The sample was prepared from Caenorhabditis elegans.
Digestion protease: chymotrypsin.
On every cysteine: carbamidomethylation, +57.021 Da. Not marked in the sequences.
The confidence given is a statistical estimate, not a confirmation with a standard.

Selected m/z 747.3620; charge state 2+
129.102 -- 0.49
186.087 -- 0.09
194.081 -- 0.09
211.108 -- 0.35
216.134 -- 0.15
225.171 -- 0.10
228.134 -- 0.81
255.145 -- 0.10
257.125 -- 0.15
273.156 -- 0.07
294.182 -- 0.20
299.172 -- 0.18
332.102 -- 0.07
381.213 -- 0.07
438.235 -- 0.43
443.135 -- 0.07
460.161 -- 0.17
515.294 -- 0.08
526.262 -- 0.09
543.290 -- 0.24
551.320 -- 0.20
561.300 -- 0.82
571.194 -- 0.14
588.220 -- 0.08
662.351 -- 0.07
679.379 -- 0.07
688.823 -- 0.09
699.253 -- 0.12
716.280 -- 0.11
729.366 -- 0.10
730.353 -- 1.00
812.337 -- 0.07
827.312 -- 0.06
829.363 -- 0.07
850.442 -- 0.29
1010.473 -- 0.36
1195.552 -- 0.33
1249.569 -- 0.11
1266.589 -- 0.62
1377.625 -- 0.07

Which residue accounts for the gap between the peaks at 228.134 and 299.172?
They sit 71.038 apart, and that matches alanine (A) (residue mass 71.037).

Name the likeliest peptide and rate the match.
VQAGQCGNQIGSKF - 99%

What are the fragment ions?
- b2, 228.134
- y12, 1266.589
- y4, 438.235
- y9, 1010.473
- b2-NH3, 211.108
- y11, 1195.552
- y8, 850.442
- y2, 294.182
- y5, 551.320
- b3, 299.172
- int. QCGN, 460.161
- int. QAG, 257.125
- int. SK, 216.134
- y12-NH3, 1249.569
- int. GSK-H2O, 255.145
- int. GQ, 186.087
- y13-H2O++, 688.823
- y6, 679.379
- int. GSK, 273.156
- y6-NH3, 662.351
- y3, 381.213
- y13-NH3, 1377.625
- int. CGN, 332.102